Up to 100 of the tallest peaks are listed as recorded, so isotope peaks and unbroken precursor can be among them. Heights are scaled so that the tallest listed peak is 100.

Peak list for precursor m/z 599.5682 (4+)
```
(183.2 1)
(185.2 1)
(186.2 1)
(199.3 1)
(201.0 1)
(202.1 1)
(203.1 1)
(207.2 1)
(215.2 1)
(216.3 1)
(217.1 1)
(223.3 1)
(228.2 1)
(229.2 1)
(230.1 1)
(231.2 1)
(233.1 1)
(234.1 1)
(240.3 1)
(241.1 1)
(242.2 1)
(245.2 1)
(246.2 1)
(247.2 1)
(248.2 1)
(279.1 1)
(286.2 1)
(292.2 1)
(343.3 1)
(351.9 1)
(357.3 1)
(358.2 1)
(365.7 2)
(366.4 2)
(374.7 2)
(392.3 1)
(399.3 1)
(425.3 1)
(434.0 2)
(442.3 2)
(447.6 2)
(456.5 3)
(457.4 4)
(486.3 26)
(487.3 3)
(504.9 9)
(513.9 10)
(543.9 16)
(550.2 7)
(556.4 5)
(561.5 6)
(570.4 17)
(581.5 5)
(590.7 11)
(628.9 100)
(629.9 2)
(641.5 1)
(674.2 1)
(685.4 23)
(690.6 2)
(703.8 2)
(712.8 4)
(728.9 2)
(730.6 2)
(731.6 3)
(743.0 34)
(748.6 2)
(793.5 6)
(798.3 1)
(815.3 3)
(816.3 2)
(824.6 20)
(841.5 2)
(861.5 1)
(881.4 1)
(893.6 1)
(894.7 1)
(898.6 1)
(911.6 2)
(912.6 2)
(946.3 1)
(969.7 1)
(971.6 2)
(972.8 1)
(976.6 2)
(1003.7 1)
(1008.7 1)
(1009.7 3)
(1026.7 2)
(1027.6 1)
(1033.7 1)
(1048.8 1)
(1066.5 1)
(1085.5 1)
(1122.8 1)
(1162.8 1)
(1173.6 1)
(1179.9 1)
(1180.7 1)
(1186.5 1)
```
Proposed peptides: {"QK[Label:13C(6)15N(2)]LQELYDLGIDPFGSK[Label:13C(6)15N(2)]FDR[Label:13C(6)15N(4)]": "strong"}
Modifications: a heavy SILAC label on K2, a heavy SILAC label on K17 and a heavy SILAC label on R20 | Share of listed intensity explained: 72% | Bond coverage: 6 of 19 | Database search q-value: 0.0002 | Order not shown by the fragments: Q1-L6, G10-I11, P13-R20
Identified fragments: 486.3: y_8^2, 543.9: y_9^2, 628.9: y_11^2, 685.4: y_12^2, 457.4: y_12^3, 743.0: y_13^2, 824.6: y_14^2, 550.2: y_14^3, 374.7: b_6^2, 911.6: b_7, 456.5: b_7^2, 1026.7: b_8, 513.9: b_8^2, 570.4: b_9^2, 712.8: b_12^2, 504.9: b_8-H2O^2, 912.6: b_7 iso1, 1027.6: b_8 iso1

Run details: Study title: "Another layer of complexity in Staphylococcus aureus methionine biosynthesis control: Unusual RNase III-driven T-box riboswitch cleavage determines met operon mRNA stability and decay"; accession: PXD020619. The analysed material came from Staphylococcus aureus subsp. aureus str. Newman. Recorded for this sample: strain: Newman; material: cells; medium: chemically defined medium without methionine; treatment: methionine addition after methionine deprivation; dose: 10 mM methionine. The proteins had been digested by trypsin. Fragment masses are of low resolution, good to about 0.5 m/z.